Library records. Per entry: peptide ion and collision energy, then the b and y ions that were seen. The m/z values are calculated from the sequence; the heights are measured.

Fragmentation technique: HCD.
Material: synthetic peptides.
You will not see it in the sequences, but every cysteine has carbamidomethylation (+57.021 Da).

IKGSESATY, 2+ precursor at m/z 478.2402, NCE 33
182.081:100 <y1>|242.186:5 <b2>
283.129:43 <y2>|386.240:2 <b4>
387.703:3 <b8^2>|515.282:4 <b5>
570.241:6 <y5>|602.314:9 <b6>
673.352:29 <b7>|774.399:16 <b8>
842.389:7 <y8>

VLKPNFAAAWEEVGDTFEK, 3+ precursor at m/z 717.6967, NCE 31
147.113:11 <y1>|213.160:11 <b2>
276.155:12 <y2>|341.255:1 <b3>
350.213:3 <b6^2>|385.732:11 <b7^2>
398.198:4 <y7^2>|421.250:13 <b8^2>
423.224:17 <y3>|456.769:4 <b9^2>
524.271:32 <y4>|549.808:4 <b10^2>
552.350:1 <b5>|614.330:4 <b11^2>
620.280:2 <y10^2>|639.298:14 <y5>
678.851:2 <b12^2>|696.320:100 <y6>
699.419:9 <b6>|770.456:14 <b7>
795.388:54 <y7>|841.493:28 <b8>
912.530:58 <b9>|924.431:60 <y8>
969.965:3 <y17^2>|1053.474:48 <y9>
1098.609:12 <b10>|1227.652:3 <b11>
1239.553:14 <y10>|1310.590:4 <y11>
1356.695:4 <b12>|1381.627:1 <y12>

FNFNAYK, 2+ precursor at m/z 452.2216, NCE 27
147.113:19 <y1>|262.119:47 <b2>
310.176:24 <y2>|381.213:19 <y3>
409.187:2 <b3>|495.256:23 <y4>
594.267:2 <b5>|642.325:100 <y5>
756.367:86 <y6>

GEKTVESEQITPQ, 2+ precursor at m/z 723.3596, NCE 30
147.076:13 <y1>|244.129:100 <y2>
345.177:11 <y3>|416.214:2 <b4>
515.282:2 <b5>|601.799:2 <b11^2>
644.325:3 <b6>|860.400:3 <b8>
988.458:5 <b9>|1101.542:4 <b10>
1202.590:12 <b11>

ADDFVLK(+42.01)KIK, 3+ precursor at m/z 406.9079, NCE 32
147.113:18 <y1>|187.071:23 <b2>
260.197:12 <y2>|302.098:10 <b3>
336.244:10 <y5^2>|385.779:17 <y6^2>
388.292:23 <y3>|459.313:22 <y7^2>
516.826:16 <y8^2>|558.397:52 <y4>
574.340:17 <y9^2>|671.481:100 <y5>
770.550:51 <y6>|917.618:10 <y7>

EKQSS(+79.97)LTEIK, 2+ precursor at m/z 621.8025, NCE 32
147.113:100 <y1>|258.145:18 <b2>
260.197:93 <y2>|386.203:50 <b3>
389.239:19 <y3>|490.287:37 <y4>
557.281:13 <y9^2>|603.371:21 <y5>
770.370:11 <y6>|857.402:15 <y7>
983.408:11 <b8>

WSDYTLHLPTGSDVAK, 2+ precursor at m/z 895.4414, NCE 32
147.113:18 <y1>|218.150:25 <y2>
274.119:6 <b2>|317.218:14 <y3>
389.146:12 <b3>|432.245:3 <y4>
512.775:4 <y10^2>|519.277:3 <y5>
576.299:6 <y6>|619.841:3 <y12^2>
636.306:2 <b11^2>|653.257:3 <b5>
677.346:6 <y7>|701.372:6 <y13^2>
737.336:8 <b13^2>|758.886:6 <y14^2>
766.341:5 <b6>|774.399:100 <y8>
802.402:9 <y15^2>|887.483:39 <y9>
903.400:26 <b7>|1016.484:31 <b8>
1024.542:34 <y10>|1137.626:9 <y11>
1238.674:10 <y12>|1401.737:2 <y13>
1473.664:16 <b13>|1516.764:4 <y14>
1572.733:4 <b14>|1603.796:2 <y15>
1643.770:3 <b15>

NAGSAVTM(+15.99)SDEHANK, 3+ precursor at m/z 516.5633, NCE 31
131.081:2 <y2^2>|147.113:15 <y1>
186.087:76 <b2>|243.109:9 <b3>
261.156:22 <y2>|330.141:8 <b4>
332.193:22 <y3>|400.680:2 <y7^2>
401.178:6 <b5>|469.252:18 <y4>
474.198:18 <y8^2>|524.722:100 <y9^2>
574.256:57 <y10^2>|598.294:18 <y5>
609.775:28 <y11^2>|653.291:21 <y12^2>
681.801:77 <y13^2>|713.321:28 <y6>
717.320:17 <y14^2>|748.329:2 <b8>
800.353:59 <y7>|947.389:34 <y8>
1048.436:81 <y9>|1147.505:11 <y10>

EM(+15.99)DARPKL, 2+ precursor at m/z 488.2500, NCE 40
132.102:21 <y1>|260.197:15 <y2>
277.085:3 <b2>|292.698:14 <y5^2>
350.211:4 <y6^2>|357.250:28 <y3>
422.703:5 <b7^2>|423.729:4 <y7^2>
513.351:26 <y4>|584.388:77 <y5>
619.250:3 <b5>|699.415:100 <y6>
844.398:4 <b7>|846.450:3 <y7>

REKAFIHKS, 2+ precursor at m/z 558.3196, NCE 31
234.145:30 <y2>|371.204:12 <y3>
441.751:60 <b7^2>|505.798:100 <b8^2>
631.356:4 <y5>|632.352:7 <b5>
745.436:27 <b6>|882.494:49 <b7>

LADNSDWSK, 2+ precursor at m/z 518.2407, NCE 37
147.113:26 <y1>|185.128:69 <b2>
234.145:70 <y2>|300.155:10 <b3>
420.224:100 <y3>|535.251:30 <y4>
616.257:1 <b6>|622.283:42 <y5>
736.326:53 <y6>|851.353:97 <y7>
922.390:78 <y8>

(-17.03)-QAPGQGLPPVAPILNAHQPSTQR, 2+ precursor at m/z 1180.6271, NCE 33
175.119:4 <y1>|280.129:1 <b3>
303.178:1 <y2>|337.151:1 <b4>
404.225:1 <y3>|465.209:7 <b5>
522.231:57 <b6>|588.310:26 <y5>
635.315:5 <b7>|681.368:7 <y12^2>
716.369:6 <y6>|716.886:6 <y13^2>
732.367:2 <b8>|766.421:1 <y14^2>
814.947:9 <y15^2>|853.427:8 <y7>
863.473:100 <y16^2>|924.465:5 <y8>
1038.508:8 <y9>|1089.593:2 <y21^2>
1151.592:6 <y10>|1264.676:1 <y11>
1361.728:38 <y12>|1432.766:17 <y13>
1531.834:3 <y14>|1628.887:11 <y15>
1725.939:44 <y16>|1772.944:1 <b18>

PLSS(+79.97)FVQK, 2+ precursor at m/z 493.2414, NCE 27
147.113:92 <y1>|211.144:100 <b2>
261.158:5 <y4^2>|275.171:50 <y2>
298.176:19 <b3>|374.240:16 <y3>
465.174:4 <b4>|521.308:26 <y4>
612.243:7 <b5>|688.307:14 <y5>
711.311:28 <b6>|775.339:78 <y6>
839.370:17 <b7>|888.423:70 <y7>

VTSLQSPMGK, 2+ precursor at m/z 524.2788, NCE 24
147.113:8 <y1>|201.123:52 <b2>
204.134:8 <y2>|288.155:2 <b3>
424.221:11 <y8^2>|432.228:12 <y4>
474.745:19 <y9^2>|519.260:23 <y5>
529.298:3 <b5>|647.318:29 <y6>
760.402:16 <y7>|847.434:100 <y8>
948.482:16 <y9>